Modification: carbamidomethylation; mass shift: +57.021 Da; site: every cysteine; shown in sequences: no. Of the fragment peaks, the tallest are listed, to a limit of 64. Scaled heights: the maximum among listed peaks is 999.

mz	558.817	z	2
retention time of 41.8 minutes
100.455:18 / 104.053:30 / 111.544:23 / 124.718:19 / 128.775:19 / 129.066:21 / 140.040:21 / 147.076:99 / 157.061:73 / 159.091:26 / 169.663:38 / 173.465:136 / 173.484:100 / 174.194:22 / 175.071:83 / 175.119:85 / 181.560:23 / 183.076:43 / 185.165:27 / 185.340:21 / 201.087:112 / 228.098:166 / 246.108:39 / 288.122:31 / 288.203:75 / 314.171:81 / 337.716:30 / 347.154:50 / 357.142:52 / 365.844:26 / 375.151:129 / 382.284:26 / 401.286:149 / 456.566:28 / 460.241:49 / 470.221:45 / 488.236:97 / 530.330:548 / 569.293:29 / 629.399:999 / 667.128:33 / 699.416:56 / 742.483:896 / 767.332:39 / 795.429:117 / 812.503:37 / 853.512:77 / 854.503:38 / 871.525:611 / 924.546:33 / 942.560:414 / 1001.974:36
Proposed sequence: SSAELVEIIR (confident, 99%)
Modifications: none
Monoisotopic mass: 1115.6186 Da
Explained intensity: 83%
Bond coverage: 8 of 9
Protein match: S-adenosylmethionine synthase (sam1, B6K4U6)
Protein positions: 330-339
Protein's organism: Schizosaccharomyces japonicus
Precursor neutral mass: 1115.619 Da
Residues whose order the peaks leave open: none
Identified fragments: 629.399 = y5, 742.483 = y6, 871.525 = y7, 530.330 = y4, 942.560 = y8, 228.098 = b3-H2O, 401.286 = y3, 375.151 = b4, 201.087 = int(AE), 147.076 = a2, 488.236 = b5, 175.119 = y1, 175.071 = b2, 314.171 = int(AEL), 853.512 = y7-H2O, 288.203 = y2, 157.061 = b2-H2O, 357.142 = b4-H2O, 347.154 = a4, 460.241 = a5, 470.221 = b5-H2O, 183.076 = int(AE-H2O), 246.108 = b3, 854.503 = y7-NH3, 924.546 = y8-H2O, 569.293 = b6-H2O

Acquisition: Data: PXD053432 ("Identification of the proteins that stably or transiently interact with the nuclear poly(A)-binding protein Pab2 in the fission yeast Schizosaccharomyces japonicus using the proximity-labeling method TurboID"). Source organism: Schizosaccharomyces japonicus. Experimental condition: material: vegetative cells; genotype: Pab2-TurboID fusion; treatment: bait: Pab2-TurboID proximity labeling; extract: streptavidin enrichment of biotinylated proteins. Protein cleavage by trypsin. Instrument = Orbitrap Fusion; fragmentation = HCD.